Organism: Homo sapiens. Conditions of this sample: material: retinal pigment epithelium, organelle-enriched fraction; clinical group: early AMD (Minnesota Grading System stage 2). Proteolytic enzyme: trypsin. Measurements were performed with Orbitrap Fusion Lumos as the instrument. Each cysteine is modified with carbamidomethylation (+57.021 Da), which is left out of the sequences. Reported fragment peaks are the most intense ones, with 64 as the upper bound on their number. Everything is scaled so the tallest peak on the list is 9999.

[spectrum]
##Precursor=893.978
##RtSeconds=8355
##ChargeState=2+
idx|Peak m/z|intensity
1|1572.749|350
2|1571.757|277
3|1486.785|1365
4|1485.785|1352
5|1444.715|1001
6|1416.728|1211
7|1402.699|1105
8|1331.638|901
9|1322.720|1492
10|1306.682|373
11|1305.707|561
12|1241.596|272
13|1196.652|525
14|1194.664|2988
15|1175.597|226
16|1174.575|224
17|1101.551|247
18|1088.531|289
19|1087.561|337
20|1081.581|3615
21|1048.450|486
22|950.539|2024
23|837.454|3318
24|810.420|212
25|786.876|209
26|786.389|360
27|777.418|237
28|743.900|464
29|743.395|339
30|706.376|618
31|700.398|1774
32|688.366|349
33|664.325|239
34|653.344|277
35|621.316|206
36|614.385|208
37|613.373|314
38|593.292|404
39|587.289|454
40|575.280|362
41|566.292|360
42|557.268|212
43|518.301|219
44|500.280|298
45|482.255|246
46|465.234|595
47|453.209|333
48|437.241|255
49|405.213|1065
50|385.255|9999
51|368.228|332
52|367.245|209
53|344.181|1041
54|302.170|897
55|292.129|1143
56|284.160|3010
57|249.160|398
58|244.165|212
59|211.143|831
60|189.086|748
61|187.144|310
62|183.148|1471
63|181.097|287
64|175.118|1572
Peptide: STIYQLMLHSLDPLR
Conf.: 99%
Mods: none; Intensity explained: 79%; Bonds covered: 11 of 14; Taxon: Homo sapiens; Measured neutral mass: 1785.941 Da; Residues the ladder does not order: S1-T2, S10-L11, P13-L14
Ion assignments: y1 175.118, internal PL-CO 183.148, b2 189.086, internal PL 211.143, b3-H2O 284.160, internal YQ 292.129, b3 302.170, y3-H2O 367.245, y3-NH3 368.228, y3 385.255, internal IYQ 405.213, a4 437.241, internal HSLD 453.209, b4 465.234, y4 500.280, b5-H2O 575.280, b5 593.292, b6-H2O 688.366, y6 700.398, b6 706.376, y12 2+ 743.395, y12 2+ isotope 743.900, y7 837.454, y8 950.539, y9 1081.581, b9 1087.561, y10 1194.664, y11-NH3 1305.707, y11 1322.720, b12 1402.699, y12 1485.785, y12 isotope 1486.785